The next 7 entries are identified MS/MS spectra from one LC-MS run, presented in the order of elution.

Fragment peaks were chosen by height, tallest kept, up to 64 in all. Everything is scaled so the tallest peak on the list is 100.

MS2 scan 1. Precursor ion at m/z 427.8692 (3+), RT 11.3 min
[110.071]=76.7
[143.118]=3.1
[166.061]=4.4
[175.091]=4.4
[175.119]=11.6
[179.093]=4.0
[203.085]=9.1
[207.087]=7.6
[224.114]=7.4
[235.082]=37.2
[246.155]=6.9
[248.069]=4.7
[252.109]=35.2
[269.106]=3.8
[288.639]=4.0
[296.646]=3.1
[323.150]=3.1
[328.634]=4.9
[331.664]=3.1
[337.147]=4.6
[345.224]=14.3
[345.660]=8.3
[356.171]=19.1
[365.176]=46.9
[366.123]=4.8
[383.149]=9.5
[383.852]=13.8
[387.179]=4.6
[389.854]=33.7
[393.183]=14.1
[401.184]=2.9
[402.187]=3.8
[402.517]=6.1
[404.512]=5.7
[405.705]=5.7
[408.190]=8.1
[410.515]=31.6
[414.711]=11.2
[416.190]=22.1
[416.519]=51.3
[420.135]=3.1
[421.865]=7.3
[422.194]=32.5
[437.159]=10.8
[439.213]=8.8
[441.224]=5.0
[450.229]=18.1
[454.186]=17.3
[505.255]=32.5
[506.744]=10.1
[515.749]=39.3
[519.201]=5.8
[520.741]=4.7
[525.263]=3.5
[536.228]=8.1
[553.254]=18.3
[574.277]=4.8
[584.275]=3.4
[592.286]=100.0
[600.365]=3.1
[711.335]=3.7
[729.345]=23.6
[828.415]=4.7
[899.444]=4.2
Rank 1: NHMAVHSC[+57.0215]VAR
Assignment confidence: 0.99
Annotated peaks:
m/z 110.071: imm. H
m/z 175.091: MA-CO internal
m/z 175.119: y1
m/z 203.085: MA internal
m/z 224.114: a2
m/z 235.082: b2-NH3
m/z 246.155: y2
m/z 248.069: SC[+57.0215] internal
m/z 252.109: b2
m/z 269.106: HM internal
m/z 296.646: y5++
m/z 337.147: b6-NH3++
m/z 345.224: y3
m/z 345.660: b6++
m/z 356.171: y6-H2O++
m/z 365.176: y6++
m/z 366.123: b3-NH3
m/z 383.149: b3
m/z 389.854: y10+++
m/z 405.705: y7-H2O++
m/z 414.711: y7++
m/z 421.865: parent-H2O+++
m/z 422.194: parent-NH3+++
m/z 437.159: b4-NH3
m/z 439.213: HMAV internal
m/z 441.224: y8-H2O++
m/z 450.229: y8++
m/z 454.186: b4
m/z 505.255: y4
m/z 506.744: y9-H2O++
m/z 515.749: y9++
m/z 525.263: a5
m/z 536.228: b5-NH3
m/z 553.254: b5
m/z 574.277: y5-H2O
m/z 584.275: y10++
m/z 592.286: y5
m/z 711.335: y6-H2O
m/z 729.345: y6
m/z 828.415: y7
m/z 899.444: y8

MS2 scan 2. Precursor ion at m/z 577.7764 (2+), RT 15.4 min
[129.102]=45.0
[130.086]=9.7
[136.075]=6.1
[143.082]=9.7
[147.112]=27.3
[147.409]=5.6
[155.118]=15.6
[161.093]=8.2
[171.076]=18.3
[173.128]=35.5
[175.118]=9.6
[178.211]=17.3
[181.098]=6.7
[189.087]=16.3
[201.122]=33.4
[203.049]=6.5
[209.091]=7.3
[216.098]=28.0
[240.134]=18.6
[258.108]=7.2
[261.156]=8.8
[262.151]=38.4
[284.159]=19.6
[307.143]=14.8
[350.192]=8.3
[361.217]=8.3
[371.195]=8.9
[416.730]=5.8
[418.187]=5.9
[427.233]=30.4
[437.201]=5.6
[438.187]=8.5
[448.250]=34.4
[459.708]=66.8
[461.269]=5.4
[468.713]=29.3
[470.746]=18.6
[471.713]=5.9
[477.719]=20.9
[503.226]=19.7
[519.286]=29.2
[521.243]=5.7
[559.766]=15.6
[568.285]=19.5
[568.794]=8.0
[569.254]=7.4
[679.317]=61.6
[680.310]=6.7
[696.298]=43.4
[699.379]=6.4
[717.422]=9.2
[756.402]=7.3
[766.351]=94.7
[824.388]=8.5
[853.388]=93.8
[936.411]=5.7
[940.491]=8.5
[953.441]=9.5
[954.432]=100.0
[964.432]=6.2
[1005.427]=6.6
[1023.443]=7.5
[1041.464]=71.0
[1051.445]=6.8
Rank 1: LSTSSC[+57.0215]ASVSR
Assignment confidence: 0.99
Annotated peaks:
m/z 161.093: ST-CO internal
m/z 171.076: ST-H2O internal
m/z 173.128: a2
m/z 175.118: y1
m/z 189.087: ST internal
m/z 201.122: b2
m/z 262.151: y2
m/z 284.159: b3-H2O
m/z 361.217: y3
m/z 371.195: b4-H2O
m/z 418.187: y8-H2O++
m/z 448.250: y4
m/z 468.713: y9-H2O++
m/z 477.719: y9++
m/z 519.286: y5
m/z 521.243: y10++
m/z 569.254: parent-NH3++
m/z 679.317: y6
m/z 680.310: y6 isotope
m/z 766.351: y7
m/z 853.388: y8
m/z 936.411: y9-H2O
m/z 954.432: y9
m/z 1023.443: y10-H2O
m/z 1041.464: y10

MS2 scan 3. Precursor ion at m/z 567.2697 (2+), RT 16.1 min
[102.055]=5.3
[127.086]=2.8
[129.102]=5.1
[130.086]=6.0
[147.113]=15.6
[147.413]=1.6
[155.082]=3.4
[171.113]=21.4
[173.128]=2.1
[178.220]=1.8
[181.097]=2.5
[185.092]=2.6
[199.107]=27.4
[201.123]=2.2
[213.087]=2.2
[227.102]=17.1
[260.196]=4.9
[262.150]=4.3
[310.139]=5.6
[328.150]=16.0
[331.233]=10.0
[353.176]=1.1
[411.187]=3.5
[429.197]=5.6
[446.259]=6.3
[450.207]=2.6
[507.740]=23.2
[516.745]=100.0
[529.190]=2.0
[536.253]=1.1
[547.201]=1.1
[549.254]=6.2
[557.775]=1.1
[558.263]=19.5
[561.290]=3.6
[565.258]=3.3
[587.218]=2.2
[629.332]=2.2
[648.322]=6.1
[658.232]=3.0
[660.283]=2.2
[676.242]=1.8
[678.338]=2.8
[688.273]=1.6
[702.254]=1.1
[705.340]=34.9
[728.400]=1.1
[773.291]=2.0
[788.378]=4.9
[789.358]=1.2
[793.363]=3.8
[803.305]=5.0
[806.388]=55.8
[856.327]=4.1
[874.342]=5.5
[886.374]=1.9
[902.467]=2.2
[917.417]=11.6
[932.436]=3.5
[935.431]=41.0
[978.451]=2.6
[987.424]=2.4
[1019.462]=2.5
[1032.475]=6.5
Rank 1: TPETGSDDAIK
Assignment confidence: 0.99
Annotated peaks:
m/z 102.055: imm. E
m/z 129.102: y1-H2O
m/z 130.086: y1-NH3
m/z 147.113: y1
m/z 171.113: a2
m/z 181.097: b2-H2O
m/z 199.107: b2
m/z 227.102: PE internal
m/z 260.196: y2
m/z 310.139: b3-H2O
m/z 328.150: b3
m/z 331.233: y3
m/z 353.176: y7++
m/z 411.187: b4-H2O
m/z 429.197: b4
m/z 446.259: y4
m/z 507.740: y10-H2O++
m/z 516.745: y10++
m/z 558.263: parent-H2O++
m/z 561.290: y5
m/z 648.322: y6
m/z 660.283: a7
m/z 688.273: b7
m/z 705.340: y7
m/z 788.378: y8-H2O
m/z 789.358: y8-NH3
m/z 803.305: b8
m/z 806.388: y8
m/z 856.327: b9-H2O
m/z 874.342: b9
m/z 917.417: y9-H2O
m/z 935.431: y9
m/z 987.424: b10
m/z 1032.475: y10

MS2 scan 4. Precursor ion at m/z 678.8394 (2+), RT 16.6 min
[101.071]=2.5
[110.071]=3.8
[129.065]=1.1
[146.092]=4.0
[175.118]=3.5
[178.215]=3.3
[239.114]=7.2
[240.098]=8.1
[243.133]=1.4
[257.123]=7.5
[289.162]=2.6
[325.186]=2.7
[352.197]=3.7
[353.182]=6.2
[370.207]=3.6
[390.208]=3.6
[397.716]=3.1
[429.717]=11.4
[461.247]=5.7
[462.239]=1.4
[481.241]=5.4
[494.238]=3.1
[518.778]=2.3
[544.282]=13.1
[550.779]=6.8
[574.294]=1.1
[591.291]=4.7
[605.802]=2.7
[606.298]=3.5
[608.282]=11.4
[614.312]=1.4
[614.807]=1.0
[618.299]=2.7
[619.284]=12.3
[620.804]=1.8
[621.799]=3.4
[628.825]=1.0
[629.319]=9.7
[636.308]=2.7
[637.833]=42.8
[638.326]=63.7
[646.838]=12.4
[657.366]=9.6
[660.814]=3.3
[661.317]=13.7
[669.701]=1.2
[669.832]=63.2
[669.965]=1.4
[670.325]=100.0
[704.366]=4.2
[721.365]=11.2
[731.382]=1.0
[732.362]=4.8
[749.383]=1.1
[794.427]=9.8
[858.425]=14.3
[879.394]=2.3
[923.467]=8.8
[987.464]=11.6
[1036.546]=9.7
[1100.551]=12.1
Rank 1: QQLEHIM[+15.9949]ATNR
Assignment confidence: 0.99
Annotated peaks:
m/z 101.071: a1
m/z 110.071: imm. H
m/z 175.118: y1
m/z 239.114: b2-H2O
m/z 240.098: b2-NH3
m/z 243.133: LE internal
m/z 257.123: b2
m/z 289.162: y2
m/z 352.197: b3-H2O
m/z 353.182: b3-NH3
m/z 370.207: b3
m/z 390.208: y3
m/z 397.716: y7-CH4SO++
m/z 429.717: y7++
m/z 461.247: y4
m/z 462.239: y8-CH4SO++
m/z 481.241: b4-H2O
m/z 494.238: y8++
m/z 518.778: y9-CH4SO++
m/z 544.282: y5-CH4SO
m/z 550.779: y9++
m/z 605.802: y10-H2O++
m/z 606.298: y10-NH3++
m/z 608.282: y5
m/z 614.807: y10++
m/z 618.299: b5-H2O
m/z 619.284: b5-NH3
m/z 636.308: b5
m/z 646.838: parent-CH4SO++
m/z 657.366: y6-CH4SO
m/z 669.832: parent-H2O++
m/z 670.325: parent-NH3++
m/z 721.365: y6
m/z 731.382: b6-H2O
m/z 732.362: b6-NH3
m/z 749.383: b6
m/z 794.427: y7-CH4SO
m/z 858.425: y7
m/z 879.394: b7-NH3
m/z 923.467: y8-CH4SO
m/z 987.464: y8
m/z 1036.546: y9-CH4SO
m/z 1100.551: y9

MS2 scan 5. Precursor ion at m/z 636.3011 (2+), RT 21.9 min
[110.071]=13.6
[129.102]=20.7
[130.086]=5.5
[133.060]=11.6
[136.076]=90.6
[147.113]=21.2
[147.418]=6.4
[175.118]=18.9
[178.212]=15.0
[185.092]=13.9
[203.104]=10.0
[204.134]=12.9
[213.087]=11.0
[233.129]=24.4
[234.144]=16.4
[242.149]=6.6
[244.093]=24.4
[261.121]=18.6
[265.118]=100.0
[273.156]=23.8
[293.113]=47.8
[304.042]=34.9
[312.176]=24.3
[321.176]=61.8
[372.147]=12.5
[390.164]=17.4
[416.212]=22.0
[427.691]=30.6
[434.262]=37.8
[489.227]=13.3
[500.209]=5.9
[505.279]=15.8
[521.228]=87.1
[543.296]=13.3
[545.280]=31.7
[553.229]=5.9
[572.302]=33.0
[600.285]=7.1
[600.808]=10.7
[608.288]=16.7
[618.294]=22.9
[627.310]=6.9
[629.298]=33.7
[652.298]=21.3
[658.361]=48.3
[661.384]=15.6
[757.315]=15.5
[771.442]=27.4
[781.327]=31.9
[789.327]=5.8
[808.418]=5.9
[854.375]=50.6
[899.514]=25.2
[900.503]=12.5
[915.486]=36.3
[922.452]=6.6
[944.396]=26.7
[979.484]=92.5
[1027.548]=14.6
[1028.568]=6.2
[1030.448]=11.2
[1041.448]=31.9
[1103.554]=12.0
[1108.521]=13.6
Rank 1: YEGNM[+15.9949]NIISSK
Assignment confidence: 0.99
Annotated peaks:
m/z 129.102: y1-H2O
m/z 130.086: y1-NH3
m/z 136.076: imm. Y
m/z 147.113: y1
m/z 234.144: y2
m/z 265.118: a2
m/z 293.113: b2
m/z 321.176: y3
m/z 434.262: y4
m/z 661.384: y6
m/z 808.418: y7
m/z 915.486: y9-CH4SO
m/z 922.452: y8
m/z 979.484: y9
m/z 1108.521: y10

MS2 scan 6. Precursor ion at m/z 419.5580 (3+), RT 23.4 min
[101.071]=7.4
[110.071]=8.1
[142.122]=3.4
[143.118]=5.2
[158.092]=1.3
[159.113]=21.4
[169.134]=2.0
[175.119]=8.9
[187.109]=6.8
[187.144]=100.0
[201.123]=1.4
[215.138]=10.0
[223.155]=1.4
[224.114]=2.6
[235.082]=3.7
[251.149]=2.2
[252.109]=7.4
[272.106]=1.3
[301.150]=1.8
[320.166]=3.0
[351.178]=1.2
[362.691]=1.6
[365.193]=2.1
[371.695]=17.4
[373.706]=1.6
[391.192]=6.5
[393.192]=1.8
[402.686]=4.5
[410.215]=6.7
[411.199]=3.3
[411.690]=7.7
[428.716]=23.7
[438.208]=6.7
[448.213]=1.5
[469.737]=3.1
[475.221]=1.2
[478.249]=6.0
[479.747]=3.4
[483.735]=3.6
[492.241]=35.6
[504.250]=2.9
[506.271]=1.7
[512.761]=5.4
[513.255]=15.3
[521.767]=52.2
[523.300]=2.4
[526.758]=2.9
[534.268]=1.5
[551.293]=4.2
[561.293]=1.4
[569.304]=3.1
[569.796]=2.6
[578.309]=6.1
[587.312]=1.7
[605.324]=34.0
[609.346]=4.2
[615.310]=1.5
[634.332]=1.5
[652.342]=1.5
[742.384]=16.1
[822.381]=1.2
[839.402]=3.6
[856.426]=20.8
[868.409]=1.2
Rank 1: TLSVNHLTSER
Assignment confidence: 0.99
Annotated peaks:
m/z 110.071: imm. H
m/z 158.092: y1-NH3
m/z 159.113: SV-CO internal
m/z 175.119: y1
m/z 187.109: SV internal
m/z 187.144: a2
m/z 201.123: LS internal
m/z 215.138: b2
m/z 223.155: HL-CO internal
m/z 224.114: NH-CO internal
m/z 251.149: HL internal
m/z 252.109: NH internal
m/z 301.150: SVN internal
m/z 351.178: VNH internal
m/z 362.691: y6-H2O++
m/z 365.193: NHL internal
m/z 371.695: y6++
m/z 391.192: y3
m/z 428.716: y7++
m/z 438.208: SVNH internal
m/z 469.737: y8-NH3++
m/z 478.249: y8++
m/z 492.241: y4
m/z 512.761: y9-H2O++
m/z 513.255: y9-NH3++
m/z 521.767: y9++
m/z 569.304: y10-H2O++
m/z 569.796: y10-NH3++
m/z 578.309: y10++
m/z 587.312: y5-H2O
m/z 605.324: y5
m/z 634.332: b6-H2O
m/z 652.342: b6
m/z 742.384: y6
m/z 839.402: y7-NH3
m/z 856.426: y7

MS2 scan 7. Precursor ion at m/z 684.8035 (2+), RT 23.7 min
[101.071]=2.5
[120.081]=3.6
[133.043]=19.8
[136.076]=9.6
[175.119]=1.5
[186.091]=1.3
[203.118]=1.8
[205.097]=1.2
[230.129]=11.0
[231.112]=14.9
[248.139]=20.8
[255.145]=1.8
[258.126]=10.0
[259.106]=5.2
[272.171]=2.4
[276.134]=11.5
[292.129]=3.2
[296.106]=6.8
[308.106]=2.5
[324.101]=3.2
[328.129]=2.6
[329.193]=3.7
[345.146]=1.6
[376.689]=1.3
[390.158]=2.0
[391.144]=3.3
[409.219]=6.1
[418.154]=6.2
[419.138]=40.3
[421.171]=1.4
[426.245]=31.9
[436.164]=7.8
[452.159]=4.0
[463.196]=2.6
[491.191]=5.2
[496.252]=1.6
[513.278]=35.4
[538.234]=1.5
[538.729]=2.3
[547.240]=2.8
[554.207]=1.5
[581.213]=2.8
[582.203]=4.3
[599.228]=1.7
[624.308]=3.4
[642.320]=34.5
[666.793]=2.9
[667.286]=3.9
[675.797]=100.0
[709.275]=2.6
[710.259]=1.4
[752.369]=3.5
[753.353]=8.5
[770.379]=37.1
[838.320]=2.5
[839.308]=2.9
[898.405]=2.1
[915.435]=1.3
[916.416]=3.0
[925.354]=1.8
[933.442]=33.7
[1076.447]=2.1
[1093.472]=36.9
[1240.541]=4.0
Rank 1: QFC[+57.0215]YQESPGPR
Assignment confidence: 0.99
Annotated peaks:
m/z 101.071: a1
m/z 120.081: imm. F
m/z 133.043: imm. C(cam)
m/z 136.076: imm. Y
m/z 175.119: y1
m/z 248.139: a2
m/z 255.145: y2-NH3
m/z 258.126: b2-H2O
m/z 259.106: b2-NH3
m/z 272.171: y2
m/z 276.134: b2
m/z 292.129: YQ internal
m/z 296.106: C[+57.0215]Y-CO internal
m/z 308.106: FC[+57.0215] internal
m/z 324.101: C[+57.0215]Y internal
m/z 329.193: y3
m/z 376.689: y7-H2O++
m/z 409.219: y4-NH3
m/z 418.154: b3-H2O
m/z 419.138: b3-NH3
m/z 421.171: YQE internal
m/z 426.245: y4
m/z 436.164: b3
m/z 452.159: C[+57.0215]YQ internal
m/z 496.252: y5-NH3
m/z 513.278: y5
m/z 538.234: y9-H2O++
m/z 538.729: y9-NH3++
m/z 547.240: y9++
m/z 581.213: b4-H2O
m/z 582.203: b4-NH3
m/z 599.228: b4
m/z 624.308: y6-H2O
m/z 642.320: y6
m/z 675.797: parent-H2O++
m/z 709.275: b5-H2O
m/z 710.259: b5-NH3
m/z 752.369: y7-H2O
m/z 753.353: y7-NH3
m/z 770.379: y7
m/z 838.320: b6-H2O
m/z 839.308: b6-NH3
m/z 915.435: y8-H2O
m/z 916.416: y8-NH3
m/z 925.354: b7-H2O
m/z 933.442: y8
m/z 1076.447: y9-NH3
m/z 1093.472: y9
m/z 1240.541: y10

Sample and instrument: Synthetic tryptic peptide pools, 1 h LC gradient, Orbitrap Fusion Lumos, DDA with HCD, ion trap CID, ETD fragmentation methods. Conditions of this sample: run type: standard; material: synthetic tryptic peptide pool. MS2 fragmentation method: HCD. These are synthetic peptides, not a digest.